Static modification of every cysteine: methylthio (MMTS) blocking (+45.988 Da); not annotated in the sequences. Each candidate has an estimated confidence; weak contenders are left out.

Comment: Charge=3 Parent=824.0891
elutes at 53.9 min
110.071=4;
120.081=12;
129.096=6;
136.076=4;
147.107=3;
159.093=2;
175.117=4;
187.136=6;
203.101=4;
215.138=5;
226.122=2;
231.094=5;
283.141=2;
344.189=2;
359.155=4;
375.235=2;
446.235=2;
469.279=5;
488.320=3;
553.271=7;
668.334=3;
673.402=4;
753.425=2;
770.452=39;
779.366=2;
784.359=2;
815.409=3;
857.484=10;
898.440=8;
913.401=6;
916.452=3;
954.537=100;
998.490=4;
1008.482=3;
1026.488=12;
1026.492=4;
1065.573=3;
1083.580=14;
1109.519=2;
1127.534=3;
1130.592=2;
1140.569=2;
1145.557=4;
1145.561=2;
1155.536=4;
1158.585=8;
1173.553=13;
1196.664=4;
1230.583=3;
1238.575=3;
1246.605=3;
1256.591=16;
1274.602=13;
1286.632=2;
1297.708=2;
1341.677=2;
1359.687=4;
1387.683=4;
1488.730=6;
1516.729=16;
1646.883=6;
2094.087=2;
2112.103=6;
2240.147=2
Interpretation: TEQPGRDELFTLEPSPGQLSIR, probability 99%
Molecular formula: C107H172N30O37; Precursor mass error: -1.8 ppm; Matched intensity: 76%; Bonds covered: 14 of 21; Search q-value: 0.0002; Source protein: Fascin (EOD39_12143, A0A444UM68)
Peaks accounted for:
954.537	y(9)+
770.452	y(7)+
1516.729	b(13)+
1256.591	b(11)-H2O+
1083.580	y(10)+
1274.602	b(11)+
1173.553	b(10)+
120.081	imm F
1026.488	b(9)+
857.484	y(8)+
913.401	b(8)+
2112.103	y(19)+
1488.730	a(13)+
215.138	int(TL)
175.117	y(1)+
1155.536	b(10)-H2O+
1196.664	y(11)+
673.402	y(6)+
203.101	a(2)+
1387.683	b(12)+
998.490	a(9)+
359.155	b(3)+
1359.687	a(12)+
1246.605	a(11)+
1008.482	b(9)-H2O+
1065.573	y(10)-H2O+
488.320	y(4)+
668.334	int(PGRDEL)
375.235	y(3)+
1145.561	a(10)+
1297.708	y(12)+
2094.087	y(19)-H2O+
784.359	b(7)+
283.141	int(QPG)
753.425	y(7)-NH3+

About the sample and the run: Organism(s): Acipenser baerii. The sample: material: seminal plasma; treatment: LH-RH injection. Proteolytic enzyme: trypsin. The data come from Orbitrap Exploris 480.